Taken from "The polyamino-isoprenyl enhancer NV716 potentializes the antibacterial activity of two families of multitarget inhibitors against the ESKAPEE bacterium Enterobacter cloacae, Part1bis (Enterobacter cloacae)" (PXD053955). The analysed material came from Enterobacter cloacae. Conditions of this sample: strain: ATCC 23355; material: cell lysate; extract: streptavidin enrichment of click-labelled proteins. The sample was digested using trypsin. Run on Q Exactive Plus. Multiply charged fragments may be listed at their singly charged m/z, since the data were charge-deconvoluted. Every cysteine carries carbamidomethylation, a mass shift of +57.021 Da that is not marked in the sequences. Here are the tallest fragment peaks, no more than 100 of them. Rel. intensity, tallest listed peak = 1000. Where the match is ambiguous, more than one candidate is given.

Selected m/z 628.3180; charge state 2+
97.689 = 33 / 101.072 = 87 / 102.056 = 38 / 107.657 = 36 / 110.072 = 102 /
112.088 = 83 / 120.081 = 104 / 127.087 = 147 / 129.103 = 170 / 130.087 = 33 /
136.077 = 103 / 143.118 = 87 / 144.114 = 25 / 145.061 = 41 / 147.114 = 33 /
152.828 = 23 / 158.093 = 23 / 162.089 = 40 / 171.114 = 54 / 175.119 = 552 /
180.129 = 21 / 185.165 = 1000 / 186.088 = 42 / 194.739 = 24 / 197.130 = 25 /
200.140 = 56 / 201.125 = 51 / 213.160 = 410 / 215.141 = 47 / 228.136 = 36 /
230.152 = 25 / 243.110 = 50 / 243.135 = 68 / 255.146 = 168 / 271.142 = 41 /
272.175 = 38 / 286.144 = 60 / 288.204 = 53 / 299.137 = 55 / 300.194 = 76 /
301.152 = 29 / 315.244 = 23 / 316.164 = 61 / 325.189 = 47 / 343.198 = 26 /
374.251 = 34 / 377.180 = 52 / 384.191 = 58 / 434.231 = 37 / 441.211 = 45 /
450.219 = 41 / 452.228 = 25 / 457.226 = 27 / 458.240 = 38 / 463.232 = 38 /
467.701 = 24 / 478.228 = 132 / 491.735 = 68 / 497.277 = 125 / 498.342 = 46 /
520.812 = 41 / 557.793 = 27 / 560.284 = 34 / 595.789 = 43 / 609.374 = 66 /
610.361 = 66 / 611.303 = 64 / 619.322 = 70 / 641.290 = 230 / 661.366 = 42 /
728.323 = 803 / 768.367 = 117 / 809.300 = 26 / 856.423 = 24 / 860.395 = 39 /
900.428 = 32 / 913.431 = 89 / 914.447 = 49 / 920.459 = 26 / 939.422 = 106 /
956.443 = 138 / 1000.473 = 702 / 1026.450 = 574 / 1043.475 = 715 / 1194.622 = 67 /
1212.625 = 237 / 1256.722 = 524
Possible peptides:
- VLSGK[+43.0058]SYTSDR, fairly high, 85%
Modified residues: carbamylation on K5 | Chemical formula: C52H86N16O20 | Matched intensity: 53% | Backbone bonds with an ion: 8 of 10 | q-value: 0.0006 | From protein: LacI family DNA-binding transcriptional regulator (HWQ14_02430, A0A7H8U9Q8) | Location: 24-34 | Species: Enterobacter cloacae | Neutral mass: 1254.621 Da | Residues the ladder does not order: V1-L2, S9-D10
Ions assigned: 175.119 (y1), 377.180 (y3), 478.228 (y4), 641.290 (y5), 728.323 (y6), 450.219 (y7^2+), 956.443 (y8), 1043.475 (y9), 213.160 (b2), 300.194 (b3), 158.093 (y1-17), 441.211 (y7-18^2+), 939.422 (y8-17), 1026.450 (y9-17), 185.165 (a2), 619.322 (precursor-18^2+), 145.061 (int SG), 201.125 (int LS), 316.164 (int SGK[+43.0058]), 112.088 (immonium R-17), 136.077 (immonium Y)